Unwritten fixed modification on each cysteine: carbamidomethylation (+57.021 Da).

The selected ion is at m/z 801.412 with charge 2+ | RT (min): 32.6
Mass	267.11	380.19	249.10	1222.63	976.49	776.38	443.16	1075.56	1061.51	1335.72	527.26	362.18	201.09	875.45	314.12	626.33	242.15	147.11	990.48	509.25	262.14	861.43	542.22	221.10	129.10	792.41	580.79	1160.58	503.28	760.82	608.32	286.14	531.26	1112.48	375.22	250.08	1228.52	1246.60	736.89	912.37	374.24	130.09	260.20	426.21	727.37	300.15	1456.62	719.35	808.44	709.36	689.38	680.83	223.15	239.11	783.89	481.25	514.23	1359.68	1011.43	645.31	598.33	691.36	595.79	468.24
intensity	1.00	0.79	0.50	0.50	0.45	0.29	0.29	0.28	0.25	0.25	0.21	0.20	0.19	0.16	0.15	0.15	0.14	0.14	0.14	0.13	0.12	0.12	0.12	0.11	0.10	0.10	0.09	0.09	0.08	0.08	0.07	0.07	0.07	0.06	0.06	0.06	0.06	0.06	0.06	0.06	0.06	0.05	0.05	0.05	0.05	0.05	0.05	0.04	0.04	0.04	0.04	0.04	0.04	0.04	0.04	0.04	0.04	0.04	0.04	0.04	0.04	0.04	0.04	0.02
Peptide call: EHIFVTVGSEENLK
Probability correct: 0.99
Formula: C71H112N18O24; Calculated monoisotopic mass: 1600.8097 Da; Matched intensity: 66%; Bonds covered: 12 of 13; Measured neutral mass: 1600.809 Da; Stretches of unproven order: S9-E10
Annotation: 147.11: y1; 260.20: y2; 374.24: y3; 503.28: y4; 719.35: y6; 776.38: y7; 875.45: y8; 976.49: y9; 1075.56: y10; 1222.63: y11; 1335.72: y12; 736.89: y13++; 267.11: b2; 380.19: b3; 527.26: b4; 626.33: b5; 727.37: b6; 129.10: y1-H2O; 130.09: y1-NH3; 249.10: b2-H2O; 362.18: b3-H2O; 509.25: b4-H2O; 608.32: b5-H2O; 709.36: b6-H2O; 808.44: b7-H2O; 239.11: a2; 598.33: a5; 792.41: p-H2O++

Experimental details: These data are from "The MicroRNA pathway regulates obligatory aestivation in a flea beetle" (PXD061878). The sample analysed here came from Psylliodes chrysocephalus. Recorded for this sample: material: whole body, adult females (pool of 4). Cleavage enzyme: trypsin. Run on Q Exactive, fragmented with HCD.